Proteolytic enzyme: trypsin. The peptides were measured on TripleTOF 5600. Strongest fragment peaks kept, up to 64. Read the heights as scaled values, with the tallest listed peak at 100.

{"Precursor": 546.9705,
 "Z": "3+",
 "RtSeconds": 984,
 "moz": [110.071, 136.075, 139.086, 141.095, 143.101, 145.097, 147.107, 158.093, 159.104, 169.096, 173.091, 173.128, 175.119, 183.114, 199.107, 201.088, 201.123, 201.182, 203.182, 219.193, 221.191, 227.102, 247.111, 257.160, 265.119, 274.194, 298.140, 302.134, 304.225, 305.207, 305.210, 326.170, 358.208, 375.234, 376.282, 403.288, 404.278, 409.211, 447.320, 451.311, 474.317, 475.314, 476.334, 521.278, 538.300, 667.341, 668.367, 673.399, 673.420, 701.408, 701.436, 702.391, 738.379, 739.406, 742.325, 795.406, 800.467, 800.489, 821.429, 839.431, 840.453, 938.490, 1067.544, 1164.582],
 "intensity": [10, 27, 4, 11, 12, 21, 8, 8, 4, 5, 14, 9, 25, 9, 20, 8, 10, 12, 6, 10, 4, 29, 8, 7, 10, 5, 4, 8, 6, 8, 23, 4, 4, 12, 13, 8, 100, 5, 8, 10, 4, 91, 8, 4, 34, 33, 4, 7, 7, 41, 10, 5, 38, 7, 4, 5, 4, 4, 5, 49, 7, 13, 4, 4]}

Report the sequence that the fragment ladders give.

With a charge of 3+, the precursor at m/z 546.9705 amounts to 1637.890 Da as a neutral molecule.

y ladder as read from the C-terminus, with water plus a proton (19.018) as the base:
y1 175.119: +156.101 = R
y3 375.234: +200.115 = possibly L/I + S, or T + V (order not shown)
y4 538.300: +163.066 = Y
y5 667.341: +129.041 = E
y6 738.379: +71.038 = A
y7 839.431: +101.052 = T
y8 938.490: +99.059 = V
y9 1067.544: +129.054 = E
y10 1164.582: +97.038 = P
What remains between the final y ion and the whole peptide (MH+)? 474.31 = possibly A + V, or G + L/I, after taking off the terminal +304.21 (order not shown)

b ladder, starting at 1.007 for a proton, read from the N-terminus:
b1 404.278: +403.271 = V with the terminal +304.21
b2 475.314: +71.036 = A
b4 701.408: +226.094 = possibly E + P (order not shown)
b5 800.489: +99.081 = V

Putting the steps together: [iTRAQ8plex]-VAPEVTAEY{200.115}R. This is not a full sequence.

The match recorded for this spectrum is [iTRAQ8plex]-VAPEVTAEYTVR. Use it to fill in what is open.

Gap 200.115 -> TV (200.116)
Calculated mass 1637.893 Da; observed 1637.890 Da.

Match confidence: very strong
Assigned peaks: 136.075 Imm-Y, 145.097 TA-28 internal, 158.093 y1-17, 169.096 AP internal, 173.091 TA internal, 173.128 VT-28 internal, 175.119 y1, 183.114 VT-18 internal, 199.107 PE-28 internal, 201.088 AE internal, 201.123 VT internal, 227.102 PE internal, 257.160 y2-17, 265.119 YT internal, 298.140 APE internal, 302.134 TAE internal, 305.210 tag ion, 326.170 PEV internal, 358.208 y3-17, 375.234 y3, 376.282 a1, 404.278 b1, 447.320 a2, 475.314 b2, 521.278 y4-17, 538.300 y4, 667.341 y5, 673.420 a4, 701.408 b4, 738.379 y6, 800.489 b5, 821.429 y7-18, 839.431 y7, 938.490 y8, 1067.544 y9, 1164.582 y10